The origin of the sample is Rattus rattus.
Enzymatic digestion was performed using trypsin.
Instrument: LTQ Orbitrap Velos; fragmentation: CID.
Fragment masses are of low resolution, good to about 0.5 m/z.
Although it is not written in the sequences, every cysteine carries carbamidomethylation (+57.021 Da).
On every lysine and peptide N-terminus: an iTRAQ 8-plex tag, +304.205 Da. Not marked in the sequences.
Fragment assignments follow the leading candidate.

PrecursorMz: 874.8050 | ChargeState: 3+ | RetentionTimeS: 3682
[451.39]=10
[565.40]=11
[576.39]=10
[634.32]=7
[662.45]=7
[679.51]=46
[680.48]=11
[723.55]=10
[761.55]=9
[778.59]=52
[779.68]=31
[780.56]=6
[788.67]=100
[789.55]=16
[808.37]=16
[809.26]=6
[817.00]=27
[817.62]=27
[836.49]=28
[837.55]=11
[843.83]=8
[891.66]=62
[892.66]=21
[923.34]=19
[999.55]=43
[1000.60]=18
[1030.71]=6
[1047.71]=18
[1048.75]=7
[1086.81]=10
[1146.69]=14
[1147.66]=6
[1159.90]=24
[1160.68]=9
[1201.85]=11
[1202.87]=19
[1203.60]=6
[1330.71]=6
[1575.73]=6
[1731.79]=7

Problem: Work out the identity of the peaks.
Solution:
mz,ion
451.39,y(1)
565.40,y(2)
679.51,y(3)
778.59,y(4)
891.66,y(5)
1047.71,y(7)
576.39,b(3)
723.55,b(4)
836.49,b(5)
999.55,b(6)
1146.69,b(7)
1575.73,b(11)
788.67,b(11)++
817.00,b(12)++
1731.79,b(13)
923.34,b(14)++
1086.81,b(17)++
662.45,y(3)-NH3
761.55,y(4)-NH3
1030.71,y(7)-NH3
1330.71,y(10)-NH3
680.48,y(3) 13C
779.68,y(4) 13C
837.55,b(5) 13C
892.66,y(5) 13C
1000.60,b(6) 13C
1048.75,y(7) 13C
1147.66,b(7) 13C

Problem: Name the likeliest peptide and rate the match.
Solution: DGVFLYFEDNAGVIVNNK (0.99)

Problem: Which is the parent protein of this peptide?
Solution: Large ribosomal subunit protein uL14 (Rpl23, P62832, Rattus norvegicus), residues 92 to 109; the same sequence is also encoded elsewhere (other genes: 1).